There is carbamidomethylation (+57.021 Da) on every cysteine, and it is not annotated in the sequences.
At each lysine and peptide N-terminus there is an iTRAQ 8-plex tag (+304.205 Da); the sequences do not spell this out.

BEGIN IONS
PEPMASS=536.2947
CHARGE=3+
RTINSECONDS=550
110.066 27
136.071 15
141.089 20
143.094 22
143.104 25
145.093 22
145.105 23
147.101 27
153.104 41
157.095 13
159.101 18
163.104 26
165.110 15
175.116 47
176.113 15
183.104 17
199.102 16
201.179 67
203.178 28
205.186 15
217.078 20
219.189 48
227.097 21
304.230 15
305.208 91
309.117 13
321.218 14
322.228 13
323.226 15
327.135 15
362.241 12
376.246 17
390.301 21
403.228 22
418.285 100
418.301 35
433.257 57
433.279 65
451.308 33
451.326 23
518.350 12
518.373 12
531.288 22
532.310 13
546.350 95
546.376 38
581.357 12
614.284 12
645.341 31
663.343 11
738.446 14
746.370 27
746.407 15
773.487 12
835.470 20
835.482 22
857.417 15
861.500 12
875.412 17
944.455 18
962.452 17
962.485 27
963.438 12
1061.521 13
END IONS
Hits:
1) IQVSETNQVER [almost certain]
Modified residues: only the fixed ones
Molecular formula: C60[13C]7H115N20[15N]O24
Mass error: -0.4 ppm
Share of listed intensity explained: 24%
Bond coverage: 9 of 10
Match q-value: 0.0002
Protein match: Inositol-1-monophosphatase (Ahy_B03g066265, A0A445A3U1)
Protein's organism: Arachis hypogaea
Peaks accounted for: y1 at 175.116 | a1 at 390.301 | y3 at 403.228 | b1 at 418.301 | y4 at 531.288 | b2 at 546.350 | y5 at 645.341 | y6 at 746.370 | y7-H2O at 857.417 | b5 at 861.500 | y7 at 875.412 | y8-H2O at 944.455 | y8 at 962.452 | y9 at 1061.521

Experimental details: Source organism: Arachis hypogaea. Conditions of this sample: run type: fraction series; material: shell; extract: high-pH reversed-phase peptide fraction; itraq channels: mixed treatment conditions. The protease here was trypsin. The instrument was TripleTOF 5600.